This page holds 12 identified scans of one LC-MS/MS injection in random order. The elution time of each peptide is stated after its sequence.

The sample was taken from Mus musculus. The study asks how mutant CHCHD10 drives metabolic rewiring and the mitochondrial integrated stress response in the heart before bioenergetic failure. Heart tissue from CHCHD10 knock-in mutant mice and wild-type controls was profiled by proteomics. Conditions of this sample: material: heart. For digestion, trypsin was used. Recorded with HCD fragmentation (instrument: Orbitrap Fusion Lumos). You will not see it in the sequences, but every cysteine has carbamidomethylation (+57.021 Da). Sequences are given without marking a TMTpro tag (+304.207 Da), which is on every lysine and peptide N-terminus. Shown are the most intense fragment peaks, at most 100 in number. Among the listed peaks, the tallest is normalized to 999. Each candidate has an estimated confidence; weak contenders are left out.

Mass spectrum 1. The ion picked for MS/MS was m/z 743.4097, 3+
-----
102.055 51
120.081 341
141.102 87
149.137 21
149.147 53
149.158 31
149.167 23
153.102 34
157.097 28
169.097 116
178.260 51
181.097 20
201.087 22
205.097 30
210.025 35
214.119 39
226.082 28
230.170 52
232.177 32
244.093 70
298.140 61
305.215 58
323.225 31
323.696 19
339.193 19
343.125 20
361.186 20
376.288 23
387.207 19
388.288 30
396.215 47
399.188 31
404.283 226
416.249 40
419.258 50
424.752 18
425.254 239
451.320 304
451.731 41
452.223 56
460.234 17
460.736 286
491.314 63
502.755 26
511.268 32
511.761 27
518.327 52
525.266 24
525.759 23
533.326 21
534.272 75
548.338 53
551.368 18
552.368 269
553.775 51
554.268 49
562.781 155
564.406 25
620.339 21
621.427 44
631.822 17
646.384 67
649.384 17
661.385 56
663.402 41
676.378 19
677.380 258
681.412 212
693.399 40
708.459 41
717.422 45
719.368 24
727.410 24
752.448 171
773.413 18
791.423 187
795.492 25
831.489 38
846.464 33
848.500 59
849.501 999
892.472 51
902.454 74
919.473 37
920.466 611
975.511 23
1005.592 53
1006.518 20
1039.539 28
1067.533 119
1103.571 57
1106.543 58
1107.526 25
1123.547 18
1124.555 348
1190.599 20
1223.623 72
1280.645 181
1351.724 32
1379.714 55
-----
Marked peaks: 451.320: y1 +K; 552.368: y2 +T; 681.412: y3 +E; 752.448: y4 +A; 849.501: y5 +P; 425.254: y5 2+; 1005.592: y7 +GV; 404.283: b1 +V; 491.314: b2 +S; 548.338: b3 +G; 677.380: b4 +E; 791.423: b5 +N; 920.466: b6 +E; 1067.533: b7 +F; 1124.555: b8 +G; 1223.623: b9 +V; 1280.645: b10 +G; 1379.714: b11 +V; 663.402: y3-H2O; 831.489: y5-H2O; 416.249: y5-H2O 2+; 773.413: b5-H2O; 902.454: b6-H2O; 1106.543: b8-H2O; 1107.526: b8-NH3; 376.288: a1; 649.384: a4; 892.472: a6; 1039.539: a7; 1351.724: a11; 141.102: internal PA-CO; 157.097: internal GV; 169.097: internal PA; 201.087: internal AE; 205.097: internal FG; 214.119: internal GVG; 226.082: internal EN-H2O; 244.093: internal EN; 298.140: internal PAE; 361.186: internal FGVG; 399.188: internal PAET; 102.055: E immonium; 120.081: F immonium; 305.215: cleaved tag
Proposed sequence: VSGENEFGVGVPAETK
Confidence in the match: almost certain
Elution time: 59.0 minutes

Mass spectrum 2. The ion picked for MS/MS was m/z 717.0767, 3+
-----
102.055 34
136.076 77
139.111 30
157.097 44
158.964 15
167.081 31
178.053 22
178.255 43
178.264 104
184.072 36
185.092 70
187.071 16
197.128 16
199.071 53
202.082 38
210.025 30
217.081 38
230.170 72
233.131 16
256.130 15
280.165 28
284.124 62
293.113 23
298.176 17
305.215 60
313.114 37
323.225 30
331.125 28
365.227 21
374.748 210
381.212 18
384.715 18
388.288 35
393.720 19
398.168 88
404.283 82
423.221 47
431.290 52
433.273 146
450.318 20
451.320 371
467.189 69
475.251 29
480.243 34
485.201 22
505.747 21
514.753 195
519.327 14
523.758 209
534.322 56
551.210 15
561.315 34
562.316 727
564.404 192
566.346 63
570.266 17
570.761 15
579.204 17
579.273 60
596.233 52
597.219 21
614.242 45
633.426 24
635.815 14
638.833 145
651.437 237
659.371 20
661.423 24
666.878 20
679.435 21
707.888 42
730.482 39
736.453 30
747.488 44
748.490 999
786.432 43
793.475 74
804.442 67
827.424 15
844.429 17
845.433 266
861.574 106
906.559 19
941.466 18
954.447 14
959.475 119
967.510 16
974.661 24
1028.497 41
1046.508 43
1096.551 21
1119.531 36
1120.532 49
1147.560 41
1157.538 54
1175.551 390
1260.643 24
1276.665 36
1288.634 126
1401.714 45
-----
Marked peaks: 451.320: y1 +K; 564.404: y2 +L; 651.437: y3 +S; 748.490: y4 +P; 374.748: y4 2+; 861.574: y5 +L; 431.290: y5 2+; 974.661: y6 +I; 433.273: b1 +Q; 562.316: b2 +E; 659.371: b3 +P; 845.433: b5 +GE; 959.475: b6 +N; 1046.508: b7 +S; 1175.551: b8 +E; 1288.634: b9 +I; 1401.714: b10 +L; 633.426: y3-H2O; 730.482: y4-H2O; 827.424: b5-H2O; 941.466: b6-H2O; 1028.497: b7-H2O; 1157.538: b8-H2O; 534.322: a2; 1147.560: a8; 1260.643: a9; 157.097: internal PS-CO; 167.081: internal PS-H2O; 184.072: internal NS-H2O; 185.092: internal PS; 187.071: internal GE; 199.071: internal SE-H2O; 202.082: internal NS; 217.081: internal SE; 280.165: internal LPS-H2O; 284.124: internal EPG; 298.176: internal LPS; 313.114: internal ENS-H2O; 331.125: internal ENS; 398.168: internal PGEN; 485.201: internal PGENS; 614.242: internal PGENSE; 102.055: E immonium; 305.215: cleaved tag
Proposed sequence: QEPGENSEILPSLK
Confidence in the match: highly likely
Elution time: 63.0 minutes

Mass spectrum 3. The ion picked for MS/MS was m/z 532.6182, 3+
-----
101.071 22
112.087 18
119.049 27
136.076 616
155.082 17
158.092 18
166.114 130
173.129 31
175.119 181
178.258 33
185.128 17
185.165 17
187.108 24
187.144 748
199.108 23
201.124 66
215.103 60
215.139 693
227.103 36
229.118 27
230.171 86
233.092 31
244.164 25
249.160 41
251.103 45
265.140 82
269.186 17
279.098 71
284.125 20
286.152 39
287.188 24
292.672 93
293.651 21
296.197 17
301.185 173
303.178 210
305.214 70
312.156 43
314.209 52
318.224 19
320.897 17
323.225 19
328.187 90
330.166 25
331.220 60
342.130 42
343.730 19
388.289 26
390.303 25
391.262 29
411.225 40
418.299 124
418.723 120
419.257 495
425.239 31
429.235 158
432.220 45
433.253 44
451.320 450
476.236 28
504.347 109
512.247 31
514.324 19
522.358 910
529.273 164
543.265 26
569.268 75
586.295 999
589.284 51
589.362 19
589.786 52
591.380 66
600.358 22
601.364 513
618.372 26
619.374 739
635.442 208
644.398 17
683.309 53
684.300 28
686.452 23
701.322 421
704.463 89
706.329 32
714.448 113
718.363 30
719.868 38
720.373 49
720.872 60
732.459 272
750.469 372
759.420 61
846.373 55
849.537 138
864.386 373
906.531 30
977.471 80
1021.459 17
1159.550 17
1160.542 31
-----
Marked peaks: 175.119: y1 +R; 303.178: y2 +Q; 432.220: y3 +E; 529.273: y4 +P; 265.140: y4 2+; 586.295: y5 +G; 293.651: y5 2+; 701.322: y6 +D; 864.386: y7 +Y; 977.471: y8 +I; 419.257: b1 +N; 619.374: b3 +LS; 732.459: b4 +I; 158.092: y1-NH3; 286.152: y2-NH3; 512.247: y4-NH3; 569.268: y5-NH3; 683.309: y6-H2O; 684.300: y6-NH3; 846.373: y7-H2O; 601.364: b3-H2O; 714.448: b4-H2O; 391.262: a1; 504.347: a2; 591.380: a3; 704.463: a4; 155.082: internal GP; 173.129: internal LS-CO; 199.108: internal PE-CO; 201.124: internal LS; 227.103: internal PE; 251.103: internal YD-CO; 279.098: internal YD; 284.125: internal GPE; 296.197: internal LSI-H2O; 314.209: internal LSI; 101.071: Q immonium; 112.087: R-NH3 immonium; 136.076: Y immonium; 305.214: cleaved tag
Proposed sequence: NLSIYDGPEQR
Confidence in the match: almost certain
Elution time: 44.1 minutes

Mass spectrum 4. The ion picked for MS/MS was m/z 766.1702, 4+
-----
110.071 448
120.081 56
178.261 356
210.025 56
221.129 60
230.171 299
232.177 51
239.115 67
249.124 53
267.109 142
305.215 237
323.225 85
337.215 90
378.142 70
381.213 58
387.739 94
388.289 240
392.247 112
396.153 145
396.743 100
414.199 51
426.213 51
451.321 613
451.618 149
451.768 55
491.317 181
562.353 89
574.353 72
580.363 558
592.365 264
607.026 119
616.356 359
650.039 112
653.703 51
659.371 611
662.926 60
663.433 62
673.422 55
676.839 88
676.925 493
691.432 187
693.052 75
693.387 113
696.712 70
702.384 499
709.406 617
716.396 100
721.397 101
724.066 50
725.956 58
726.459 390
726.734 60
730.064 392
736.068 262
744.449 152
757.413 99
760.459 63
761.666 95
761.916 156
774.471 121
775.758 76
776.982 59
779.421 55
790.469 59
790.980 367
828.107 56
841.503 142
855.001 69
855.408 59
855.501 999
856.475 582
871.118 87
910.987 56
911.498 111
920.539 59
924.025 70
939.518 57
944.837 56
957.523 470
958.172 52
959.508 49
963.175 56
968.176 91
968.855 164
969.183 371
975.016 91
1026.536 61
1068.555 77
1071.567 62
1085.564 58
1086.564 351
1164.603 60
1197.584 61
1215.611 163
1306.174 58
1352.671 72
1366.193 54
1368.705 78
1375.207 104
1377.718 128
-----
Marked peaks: 451.321: y1 +K; 580.363: y2 +E; 709.406: y3 +E; 856.475: y4 +F; 957.523: y5 +T; 1086.564: y6 +E; 1215.611: y7 +E; 1352.671: y8 +H; 676.839: y8 2+; 855.408: y11 2+ +VEE; 1071.567: y12 2+ +K; 392.247: b1 +S; 491.317: b2 +V; 592.365: b3 +T; 691.432: b4 +V; 920.539: b6 +TQ; 676.925: b7 2+ +K; 726.459: b8 2+ +V; 790.980: b9 2+ +E; 855.501: b10 2+ +E; 924.025: b11 2+ +H; 616.356: b11 3+; 659.371: b12 3+ +E; 702.384: b13 3+ +E; 736.068: b14 3+ +T; 828.107: b16 3+ +FE; 1306.174: b17 2+ +E; 871.118: b17 3+; 562.353: y2-H2O; 939.518: y5-H2O; 1068.555: y6-H2O; 574.353: b3-H2O; 673.422: b4-H2O; 774.471: b5-H2O; 663.433: a4; 761.666: parent-H2O 4+; 761.916: parent-NH3 4+; 221.129: internal TF-CO; 239.115: internal EH-CO; 249.124: internal TF; 267.109: internal EH; 378.142: internal EEH-H2O; 396.153: internal EEH; 790.469: internal KVEE; 110.071: H immonium; 120.081: F immonium; 305.215: cleaved tag
Proposed sequence: SVTVTQKVEEHEETFEEK
Confidence in the match: almost certain
Elution time: 54.5 minutes

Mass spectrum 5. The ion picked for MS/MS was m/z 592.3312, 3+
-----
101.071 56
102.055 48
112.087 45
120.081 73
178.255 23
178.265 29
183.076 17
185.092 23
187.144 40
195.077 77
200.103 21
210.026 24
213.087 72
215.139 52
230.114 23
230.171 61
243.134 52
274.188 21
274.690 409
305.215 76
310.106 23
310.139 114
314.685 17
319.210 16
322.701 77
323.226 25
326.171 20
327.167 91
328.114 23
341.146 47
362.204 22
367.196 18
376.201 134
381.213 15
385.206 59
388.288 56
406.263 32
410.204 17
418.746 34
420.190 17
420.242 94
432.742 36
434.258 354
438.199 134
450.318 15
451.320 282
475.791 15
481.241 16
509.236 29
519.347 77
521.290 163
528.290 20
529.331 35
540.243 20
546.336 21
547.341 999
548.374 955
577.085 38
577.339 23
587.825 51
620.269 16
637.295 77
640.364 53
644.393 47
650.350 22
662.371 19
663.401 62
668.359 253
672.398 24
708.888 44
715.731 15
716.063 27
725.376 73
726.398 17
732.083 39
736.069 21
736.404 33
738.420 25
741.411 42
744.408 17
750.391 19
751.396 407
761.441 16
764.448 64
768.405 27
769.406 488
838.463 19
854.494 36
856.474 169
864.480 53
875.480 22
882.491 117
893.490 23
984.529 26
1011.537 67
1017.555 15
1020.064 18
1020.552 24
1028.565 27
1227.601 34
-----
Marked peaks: 451.320: y1 +K; 548.374: y2 +P; 274.690: y2 2+; 663.401: y3 +D; 764.448: y4 +T; 893.490: y5 +E; 420.242: b1 +D; 521.290: b2 +T; 668.359: b3 +F; 769.406: b4 +T; 882.491: b5 +I; 1011.537: b6 +E; 1227.601: b8 +TD; 875.480: y5-H2O; 650.350: b3-H2O; 751.396: b4-H2O; 864.480: b5-H2O; 640.364: a3; 741.411: a4; 854.494: a5; 185.092: internal DP-CO; 187.144: internal TI-CO; 213.087: internal DP; 215.139: internal TI; 243.134: internal IE; 102.055: E immonium; 120.081: F immonium; 305.215: cleaved tag
Proposed sequence: DTFTIETDPK
Confidence in the match: almost certain
Elution time: 55.1 minutes

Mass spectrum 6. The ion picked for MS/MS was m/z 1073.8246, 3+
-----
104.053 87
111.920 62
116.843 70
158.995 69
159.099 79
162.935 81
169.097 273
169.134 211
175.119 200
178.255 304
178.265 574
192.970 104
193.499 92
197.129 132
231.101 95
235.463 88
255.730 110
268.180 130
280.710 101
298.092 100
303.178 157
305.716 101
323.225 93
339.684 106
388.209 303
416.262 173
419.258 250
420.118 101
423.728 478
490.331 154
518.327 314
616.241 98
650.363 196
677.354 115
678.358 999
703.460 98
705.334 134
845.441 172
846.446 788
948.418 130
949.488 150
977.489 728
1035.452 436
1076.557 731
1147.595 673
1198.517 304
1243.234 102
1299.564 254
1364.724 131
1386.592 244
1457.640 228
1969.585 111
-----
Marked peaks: 175.119: y1 +R; 303.178: y2 +Q; 416.262: y3 +L; 705.334: y5 +CE; 948.418: y7 +NE; 1035.452: y8 +S; 1198.517: y9 +Y; 1299.564: y10 +T; 1386.592: y11 +S; 1457.640: y12 +A; 419.258: b1 +N; 518.327: b2 +V; 678.358: b3 +C; 846.446: b5 +PA; 977.489: b6 +M; 1076.557: b7 +V; 1147.595: b8 +A; 490.331: a2; 650.363: a3; 949.488: a6; 169.097: internal PA; 169.134: internal PV-CO; 197.129: internal PV; 420.118: internal CGSD; 616.241: internal PVCGSD; 104.053: M immonium
Proposed sequence: NVCPAMVAPVCGSDASTYSNECELQR
Confidence in the match: almost certain
Elution time: 57.5 minutes

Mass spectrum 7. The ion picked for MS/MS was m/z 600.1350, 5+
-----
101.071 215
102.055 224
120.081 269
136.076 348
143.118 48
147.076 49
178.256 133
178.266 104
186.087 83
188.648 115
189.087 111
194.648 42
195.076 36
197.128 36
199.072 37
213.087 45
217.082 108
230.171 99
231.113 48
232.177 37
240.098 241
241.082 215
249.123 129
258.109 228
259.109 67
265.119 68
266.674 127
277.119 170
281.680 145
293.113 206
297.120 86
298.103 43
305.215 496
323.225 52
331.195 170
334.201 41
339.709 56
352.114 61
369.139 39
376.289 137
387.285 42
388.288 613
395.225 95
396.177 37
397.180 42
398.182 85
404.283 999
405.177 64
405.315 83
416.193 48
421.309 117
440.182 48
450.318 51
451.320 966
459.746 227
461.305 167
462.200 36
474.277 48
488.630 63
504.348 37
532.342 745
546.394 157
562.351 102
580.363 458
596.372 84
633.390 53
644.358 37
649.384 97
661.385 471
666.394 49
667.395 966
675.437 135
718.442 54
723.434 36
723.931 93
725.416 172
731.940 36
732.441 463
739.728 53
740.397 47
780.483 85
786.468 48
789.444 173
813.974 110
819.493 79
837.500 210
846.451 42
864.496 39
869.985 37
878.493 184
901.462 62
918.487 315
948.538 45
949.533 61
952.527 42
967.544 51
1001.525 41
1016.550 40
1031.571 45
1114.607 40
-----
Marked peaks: 451.320: y1 +K; 580.363: y2 +E; 667.395: y3 +S; 334.201: y3 2+; 780.483: y4 +L; 837.500: y5 +G; 404.283: b1 +V; 532.342: b2 +Q; 661.385: b3 +E; 789.444: b4 +Q; 918.487: b5 +E; 1031.571: b6 +L; 732.441: b7 2+ +K; 813.974: b8 2+ +Y; 878.493: b9 2+ +E; 1016.550: b11 2+ +FE; 562.351: y2-H2O; 281.680: y2-H2O 2+; 649.384: y3-H2O; 819.493: y5-H2O; 948.538: y6-NH3; 474.277: y6-H2O 2+; 644.358: b3-NH3; 901.462: b5-NH3; 723.434: b7-H2O 2+; 723.931: b7-NH3 2+; 869.985: b9-NH3 2+; 376.289: a1; 504.348: a2; 633.390: a3; 186.087: internal QG; 189.087: internal SE-CO; 199.072: internal SE-H2O; 217.082: internal SE; 240.098: internal QE-H2O; 249.123: internal EF-CO; 258.109: internal QE; 259.109: internal EF-H2O; 265.119: internal YE-CO; 277.119: internal EF; 293.113: internal YE; 405.177: internal FEQ; 440.182: internal YEF; 462.200: internal FEQG; 546.394: internal LK; 596.372: internal KY; 675.437: internal ELK; 725.416: internal KYE; 101.071: Q immonium; 102.055: E immonium; 120.081: F immonium; 136.076: Y immonium; 305.215: cleaved tag
Proposed sequence: VQEQELKYEFEQGLSEK
Confidence in the match: almost certain
Elution time: 82.7 minutes

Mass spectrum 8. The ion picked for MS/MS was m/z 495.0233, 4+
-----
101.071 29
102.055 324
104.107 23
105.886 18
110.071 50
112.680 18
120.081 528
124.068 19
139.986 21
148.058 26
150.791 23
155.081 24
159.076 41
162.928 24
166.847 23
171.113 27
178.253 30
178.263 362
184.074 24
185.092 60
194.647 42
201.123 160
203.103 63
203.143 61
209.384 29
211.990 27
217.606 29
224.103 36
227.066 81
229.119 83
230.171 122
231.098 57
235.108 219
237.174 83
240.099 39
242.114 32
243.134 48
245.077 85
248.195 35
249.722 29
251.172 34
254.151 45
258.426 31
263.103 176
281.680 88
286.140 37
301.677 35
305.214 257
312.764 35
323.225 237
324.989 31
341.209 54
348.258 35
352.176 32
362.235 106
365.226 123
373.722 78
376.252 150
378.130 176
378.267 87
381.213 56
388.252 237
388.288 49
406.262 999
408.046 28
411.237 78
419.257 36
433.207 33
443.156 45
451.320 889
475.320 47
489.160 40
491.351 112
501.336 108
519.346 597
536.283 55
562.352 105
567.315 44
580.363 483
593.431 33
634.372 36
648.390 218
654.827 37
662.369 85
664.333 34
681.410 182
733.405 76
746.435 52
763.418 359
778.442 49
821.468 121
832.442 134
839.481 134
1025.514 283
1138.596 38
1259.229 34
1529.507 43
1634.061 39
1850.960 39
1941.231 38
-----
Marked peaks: 451.320: y1 +K; 580.363: y2 +E; 681.410: y3 +T; 341.209: y3 2+; 839.481: y5 +GT; 406.262: b1 +T; 519.346: b2 +L; 648.390: b3 +E; 763.418: b4 +D; 1025.514: b6 +FD; 1138.596: b7 +L; 562.352: y2-H2O; 281.680: y2-H2O 2+; 821.468: y5-H2O; 411.237: y5-H2O 2+; 501.336: b2-H2O; 378.267: a1; 491.351: a2; 159.076: internal GT; 171.113: internal LG; 185.092: internal TT-H2O; 201.123: internal DL-CO; 203.103: internal TT; 227.066: internal ED-H2O; 229.119: internal DL; 231.098: internal TE; 235.108: internal DF-CO; 243.134: internal LE; 245.077: internal ED; 263.103: internal DF; 286.140: internal DLG; 378.130: internal DFD; 433.207: internal FDLG; 102.055: E immonium; 120.081: F immonium; 305.214: cleaved tag
Proposed sequence: TLEDFDLGTTEK
Confidence in the match: almost certain
Elution time: 69.4 minutes

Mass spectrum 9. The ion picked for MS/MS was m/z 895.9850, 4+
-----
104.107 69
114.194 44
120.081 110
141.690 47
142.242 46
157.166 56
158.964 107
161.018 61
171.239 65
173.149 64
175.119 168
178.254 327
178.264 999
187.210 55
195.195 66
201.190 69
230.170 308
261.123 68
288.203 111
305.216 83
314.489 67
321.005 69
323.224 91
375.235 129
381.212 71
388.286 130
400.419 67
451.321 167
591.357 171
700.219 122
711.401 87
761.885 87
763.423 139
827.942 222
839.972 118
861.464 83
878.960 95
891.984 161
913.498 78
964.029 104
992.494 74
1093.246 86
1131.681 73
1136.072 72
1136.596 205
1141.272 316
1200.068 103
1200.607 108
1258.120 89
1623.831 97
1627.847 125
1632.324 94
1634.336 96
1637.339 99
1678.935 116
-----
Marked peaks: 175.119: y1 +R; 288.203: y2 +L; 375.235: y3 +S; 711.401: y9 2+; 1678.935: y12 +GSL; 839.972: y12 2+; 913.498: y13 2+ +F; 964.029: y14 2+ +T; 1200.607: y18 2+; 1258.120: y19 2+ +D; 591.357: b5 2+; 763.423: b8 2+ +ESQ; 827.942: b9 2+ +E; 120.081: F immonium; 305.216: cleaved tag
Proposed sequence: KSLEDESQETFGSLEKENLESLR
Confidence in the match: almost certain
Elution time: 72.8 minutes

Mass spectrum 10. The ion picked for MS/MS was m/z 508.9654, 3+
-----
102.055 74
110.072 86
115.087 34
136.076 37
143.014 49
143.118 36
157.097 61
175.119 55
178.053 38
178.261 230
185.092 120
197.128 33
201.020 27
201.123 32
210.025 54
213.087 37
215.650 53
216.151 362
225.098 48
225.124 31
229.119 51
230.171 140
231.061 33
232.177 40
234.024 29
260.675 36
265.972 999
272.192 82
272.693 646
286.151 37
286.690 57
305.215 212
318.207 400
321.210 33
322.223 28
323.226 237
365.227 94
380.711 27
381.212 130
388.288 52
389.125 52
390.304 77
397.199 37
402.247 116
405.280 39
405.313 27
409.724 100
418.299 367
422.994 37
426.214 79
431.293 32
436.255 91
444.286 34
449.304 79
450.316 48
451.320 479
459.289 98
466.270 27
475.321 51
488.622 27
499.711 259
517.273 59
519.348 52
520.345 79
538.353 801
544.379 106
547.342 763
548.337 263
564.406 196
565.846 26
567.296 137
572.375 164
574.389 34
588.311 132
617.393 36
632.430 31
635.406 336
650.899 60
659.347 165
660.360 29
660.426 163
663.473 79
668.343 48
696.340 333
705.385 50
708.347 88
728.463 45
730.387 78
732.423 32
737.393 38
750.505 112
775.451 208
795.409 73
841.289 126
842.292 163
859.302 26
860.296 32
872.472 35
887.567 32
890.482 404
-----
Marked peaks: 451.320: y1 +K; 538.353: y2 +S; 635.406: y3 +P; 318.207: y3 2+; 418.299: b1 +L; 547.342: b2 +E; 660.426: b3 +L; 775.451: b4 +D; 890.482: b5 +D; 520.345: y2-H2O; 260.675: y2-H2O 2+; 617.393: y3-H2O; 732.423: y4-H2O; 872.472: b5-H2O; 390.304: a1; 519.348: a2; 632.430: a3; 102.055: E immonium; 305.215: cleaved tag
Proposed sequence: LELDDPSK
Confidence in the match: almost certain
Elution time: 51.6 minutes

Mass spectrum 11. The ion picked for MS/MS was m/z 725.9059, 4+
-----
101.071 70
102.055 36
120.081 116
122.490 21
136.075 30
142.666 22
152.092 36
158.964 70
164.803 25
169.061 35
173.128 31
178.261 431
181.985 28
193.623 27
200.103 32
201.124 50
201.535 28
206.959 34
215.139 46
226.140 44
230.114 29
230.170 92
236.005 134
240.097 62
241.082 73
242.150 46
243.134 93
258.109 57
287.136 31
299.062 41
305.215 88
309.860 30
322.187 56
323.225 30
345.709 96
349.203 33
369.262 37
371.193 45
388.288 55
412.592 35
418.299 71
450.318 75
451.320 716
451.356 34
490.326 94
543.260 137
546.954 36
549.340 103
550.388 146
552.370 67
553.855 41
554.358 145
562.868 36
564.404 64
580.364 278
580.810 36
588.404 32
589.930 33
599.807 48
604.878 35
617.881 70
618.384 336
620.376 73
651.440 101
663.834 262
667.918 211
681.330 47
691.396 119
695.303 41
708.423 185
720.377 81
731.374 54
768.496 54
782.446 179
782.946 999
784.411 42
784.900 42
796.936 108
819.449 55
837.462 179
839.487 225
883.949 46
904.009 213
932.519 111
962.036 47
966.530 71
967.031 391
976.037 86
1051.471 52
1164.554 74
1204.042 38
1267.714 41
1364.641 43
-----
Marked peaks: 451.320: y1 +K; 564.404: y2 +L; 651.440: y3 +S; 543.260: b6 2+; 599.807: b7 2+ +L; 663.834: b8 2+ +Q; 720.377: b9 2+ +L; 784.411: b10 2+ +Q; 883.949: b12 2+ +AQ; 101.071: Q immonium; 102.055: E immonium; 305.215: cleaved tag
Proposed sequence: QHEEQELQLQAQLQELSLK
Confidence in the match: almost certain
Elution time: 78.3 minutes

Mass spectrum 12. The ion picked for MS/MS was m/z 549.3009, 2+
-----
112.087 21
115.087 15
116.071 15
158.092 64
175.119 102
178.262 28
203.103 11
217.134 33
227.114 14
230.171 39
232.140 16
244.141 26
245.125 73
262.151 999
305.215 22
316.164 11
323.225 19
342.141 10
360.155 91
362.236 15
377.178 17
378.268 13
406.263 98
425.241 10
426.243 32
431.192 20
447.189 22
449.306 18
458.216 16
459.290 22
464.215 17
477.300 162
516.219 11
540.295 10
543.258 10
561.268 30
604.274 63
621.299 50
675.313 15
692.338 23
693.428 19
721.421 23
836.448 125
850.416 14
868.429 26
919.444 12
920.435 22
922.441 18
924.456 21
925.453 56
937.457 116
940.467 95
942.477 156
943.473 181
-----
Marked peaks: 175.119: y1 +R; 262.151: y2 +S; 377.178: y3 +D; 621.299: y5 +PF; 692.338: y6 +A; 406.263: b1 +T; 477.300: b2 +A; 721.421: b4 +PF; 836.448: b5 +D; 158.092: y1-NH3; 244.141: y2-H2O; 245.125: y2-NH3; 360.155: y3-NH3; 604.274: y5-NH3; 675.313: y6-NH3; 459.290: b2-H2O; 378.268: a1; 449.306: a2; 693.428: a4; 540.295: parent-H2O 2+; 316.164: internal APF; 431.192: internal APFD; 447.189: internal PFDS; 112.087: R-NH3 immonium; 305.215: cleaved tag
Proposed sequence: TAPFDSR
Confidence in the match: almost certain
Elution time: 21.3 minutes